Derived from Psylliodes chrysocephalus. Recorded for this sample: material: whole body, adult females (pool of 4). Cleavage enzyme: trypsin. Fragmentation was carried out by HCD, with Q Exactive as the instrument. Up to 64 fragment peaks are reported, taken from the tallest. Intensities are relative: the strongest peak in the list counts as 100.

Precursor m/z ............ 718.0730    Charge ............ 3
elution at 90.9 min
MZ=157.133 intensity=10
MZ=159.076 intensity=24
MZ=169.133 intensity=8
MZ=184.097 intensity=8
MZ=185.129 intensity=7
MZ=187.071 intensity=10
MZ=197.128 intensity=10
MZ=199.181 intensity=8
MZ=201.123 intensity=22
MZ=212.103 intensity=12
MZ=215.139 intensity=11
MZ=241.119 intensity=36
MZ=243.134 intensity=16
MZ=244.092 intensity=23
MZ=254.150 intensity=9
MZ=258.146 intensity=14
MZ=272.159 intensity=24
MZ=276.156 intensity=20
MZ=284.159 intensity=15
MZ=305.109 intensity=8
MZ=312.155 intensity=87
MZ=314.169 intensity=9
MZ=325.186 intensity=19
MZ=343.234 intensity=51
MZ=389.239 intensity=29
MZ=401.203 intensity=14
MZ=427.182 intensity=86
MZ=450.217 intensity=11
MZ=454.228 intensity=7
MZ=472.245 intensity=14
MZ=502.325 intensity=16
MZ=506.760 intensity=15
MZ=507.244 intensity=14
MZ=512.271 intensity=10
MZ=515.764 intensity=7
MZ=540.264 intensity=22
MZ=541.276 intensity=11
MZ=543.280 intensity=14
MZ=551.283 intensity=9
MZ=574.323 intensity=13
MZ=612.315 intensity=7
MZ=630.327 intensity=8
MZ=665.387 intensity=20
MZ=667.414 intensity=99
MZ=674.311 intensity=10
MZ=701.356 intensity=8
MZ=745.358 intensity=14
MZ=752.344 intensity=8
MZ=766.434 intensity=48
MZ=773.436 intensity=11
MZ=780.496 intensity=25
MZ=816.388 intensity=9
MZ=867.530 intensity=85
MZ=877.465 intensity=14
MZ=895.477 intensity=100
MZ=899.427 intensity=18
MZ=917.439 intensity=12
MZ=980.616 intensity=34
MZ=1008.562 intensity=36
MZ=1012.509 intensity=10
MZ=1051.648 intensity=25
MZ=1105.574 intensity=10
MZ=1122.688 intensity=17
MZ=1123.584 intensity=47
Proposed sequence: SALEAAMAATLAAISLPNLPVK (very high)
Elemental formula: C96H166N24O29S; Error: -0.1 ppm; Intensity explained: 39%; Cleavages seen: 16 of 21; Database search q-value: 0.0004; Order not fixed by the main ion series: S1-A2, P17-L19, P20-K22
Fragment annotation:
m/z 159.076: b_2+
m/z 254.150: b_3-H2O+
m/z 272.159: b_3+
m/z 314.169: internal ALE
m/z 325.186: internal LPN
m/z 343.234: y_3+
m/z 401.203: b_4+
m/z 454.228: b_5-H2O+
m/z 472.245: b_5+
m/z 543.280: b_6+
m/z 665.387: y_20+++
m/z 667.414: y_6+
m/z 674.311: b_7+
m/z 745.358: b_8+
m/z 780.496: y_7+
m/z 816.388: b_9+
m/z 867.530: y_8+
m/z 899.427: b_10-H2O+
m/z 917.439: b_10+
m/z 980.616: y_9+
m/z 1012.509: b_11-H2O+
m/z 1051.648: y_10+
m/z 1122.688: y_11+